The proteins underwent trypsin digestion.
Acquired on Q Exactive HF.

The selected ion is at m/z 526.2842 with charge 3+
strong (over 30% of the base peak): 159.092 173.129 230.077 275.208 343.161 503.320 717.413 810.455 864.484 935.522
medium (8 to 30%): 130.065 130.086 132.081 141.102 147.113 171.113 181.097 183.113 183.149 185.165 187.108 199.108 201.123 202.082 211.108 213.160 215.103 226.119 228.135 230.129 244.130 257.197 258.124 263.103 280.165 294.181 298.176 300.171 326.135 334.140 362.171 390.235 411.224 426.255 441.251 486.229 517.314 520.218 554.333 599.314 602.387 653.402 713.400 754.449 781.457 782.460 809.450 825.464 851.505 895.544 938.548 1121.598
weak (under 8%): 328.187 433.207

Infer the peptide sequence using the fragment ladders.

At charge 3+, a precursor m/z of 526.2842 gives a neutral mass of 1575.831 Da.

y ions read from the C-terminal end; the starting point is water plus a proton (19.018):
y1 147.113: +128.095 = K
y2 275.208: +128.095 = K
y3 390.235: +115.027 = D
y4 503.320: +113.085 = L/I
y5 602.387: +99.067 = V
y6 717.413: +115.026 = D
y7 864.484: +147.071 = F
y8 935.522: +71.038 = A
y9 1121.598: +186.076 = W
From the final y ion to the whole peptide (MH+): 455.24 = an unresolved gap

b ladder (N-terminus first), start = proton (1.007):
b2 228.135: +227.128 = possibly A + R, or L/I + N, or Q + V
b3 343.161: +115.026 = D

Between the cleavages of b 343.161 and y 1121.598, by the precursor mass: 113.09 = L/I

Combined: [227.128]DLWAFDVLDKK. These steps give only the mass of each gap. Each L may be isoleucine.

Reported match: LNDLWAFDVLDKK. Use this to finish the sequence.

LN accounts for the 227.128 gap (calc. 227.127).
Calculated mass 1575.830 Da; observed 1575.831 Da.

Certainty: secure
Matched peaks: y1-NH3 = 130.09, y1 = 147.11, imm(W) = 159.09, int(VL-CO) = 185.17, y3-NH3²⁺ = 187.11, int(ND-CO) = 202.08, b2-NH3 = 211.11, int(VL) = 213.16, int(DV) = 215.10, b2 = 228.14, int(ND) = 230.08, int(WA-CO) = 230.13, int(DK) = 244.13, y2-H2O = 257.20, int(WA) = 258.12, int(FD) = 263.10, y2 = 275.21, int(LW) = 300.17, b3-NH3 = 326.14, int(DVL) = 328.19, int(AFD) = 334.14, b3 = 343.16, int(FDV) = 362.17, y3 = 390.24, int(AFDV) = 433.21, y4 = 503.32, int(WAFD) = 520.22, y5 = 602.39, y6 = 717.41, y7 = 864.48, y8 = 935.52, y9 = 1121.60